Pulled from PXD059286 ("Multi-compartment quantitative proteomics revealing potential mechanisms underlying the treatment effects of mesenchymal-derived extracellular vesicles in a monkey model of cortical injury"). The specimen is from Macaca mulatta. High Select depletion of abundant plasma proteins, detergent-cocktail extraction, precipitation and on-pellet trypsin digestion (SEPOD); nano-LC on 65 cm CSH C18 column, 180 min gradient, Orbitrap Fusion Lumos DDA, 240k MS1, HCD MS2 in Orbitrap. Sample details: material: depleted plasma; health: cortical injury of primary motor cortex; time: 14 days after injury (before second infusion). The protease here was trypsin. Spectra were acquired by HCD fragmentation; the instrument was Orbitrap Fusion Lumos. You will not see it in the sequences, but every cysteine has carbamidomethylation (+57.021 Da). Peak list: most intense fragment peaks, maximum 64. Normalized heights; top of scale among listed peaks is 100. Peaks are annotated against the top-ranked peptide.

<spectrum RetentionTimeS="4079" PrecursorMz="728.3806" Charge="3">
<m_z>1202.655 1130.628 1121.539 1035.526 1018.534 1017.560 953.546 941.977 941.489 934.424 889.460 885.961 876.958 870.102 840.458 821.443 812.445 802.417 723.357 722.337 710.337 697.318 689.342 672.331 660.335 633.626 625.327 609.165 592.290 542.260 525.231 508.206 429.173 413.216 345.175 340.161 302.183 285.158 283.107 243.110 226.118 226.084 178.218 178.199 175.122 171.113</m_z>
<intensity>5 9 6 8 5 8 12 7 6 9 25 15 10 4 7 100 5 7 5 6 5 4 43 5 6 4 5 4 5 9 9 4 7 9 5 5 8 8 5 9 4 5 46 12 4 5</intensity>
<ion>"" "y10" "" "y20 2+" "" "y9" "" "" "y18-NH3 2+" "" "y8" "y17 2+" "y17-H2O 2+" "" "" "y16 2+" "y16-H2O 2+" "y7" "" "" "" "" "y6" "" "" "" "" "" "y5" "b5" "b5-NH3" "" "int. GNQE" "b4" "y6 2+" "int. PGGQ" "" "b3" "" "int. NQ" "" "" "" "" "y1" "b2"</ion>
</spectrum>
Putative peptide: LGNQEPGGQTALKSLPGICSR
Match confidence: firm
Mods: only the fixed ones
Precursor mass error: +1.6 ppm
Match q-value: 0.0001
From protein: Alpha-2-antiplasmin (EGK_07989, G7NHS7)
Species: Macaca mulatta
Residues the ladder does not order: P6-A11, G17-S20